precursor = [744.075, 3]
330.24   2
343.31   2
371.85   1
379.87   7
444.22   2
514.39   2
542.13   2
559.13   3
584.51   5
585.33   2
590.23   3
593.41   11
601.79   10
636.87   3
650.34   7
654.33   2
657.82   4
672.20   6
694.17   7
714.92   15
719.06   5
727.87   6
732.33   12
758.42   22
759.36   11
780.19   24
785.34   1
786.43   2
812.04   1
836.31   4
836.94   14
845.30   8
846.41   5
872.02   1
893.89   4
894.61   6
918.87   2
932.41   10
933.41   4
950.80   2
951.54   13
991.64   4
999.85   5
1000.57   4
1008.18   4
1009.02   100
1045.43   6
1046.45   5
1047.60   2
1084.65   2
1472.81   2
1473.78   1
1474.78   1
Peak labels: 593.41: y11++, 780.19: y14++ +M(ox)LI, 836.94: y15++ +I, 893.89: y16++ +D, 1009.02: y18++ +DN, 444.22: b4, 559.13: b5 +D, 672.20: b6 +I, 932.41: b8 +M(ox)L, 1045.43: b9 +I, 542.13: b5-NH3, 654.33: b6-H2O, 933.41: b8 M+1
First choice: TLDNDIM(ox)LIKLSSPVTLNAR
Posterior probability: 0.75
Runners-up: TLN(deam)NDIM(ox)LIKLSSPVTLNAR, 0.05; something else, 0.20
Neutral mass: 2229.203 Da

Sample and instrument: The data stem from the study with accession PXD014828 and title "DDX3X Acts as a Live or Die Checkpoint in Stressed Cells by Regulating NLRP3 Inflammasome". The sample comes from Mus musculus. The sample: material: bone marrow-derived macrophages; extract: antibody immunoprecipitate, in-gel trypsin/LysC digest. Digested with trypsin. Which instrument? Q Exactive. Expect fragment mass errors of up to 0.5 m/z.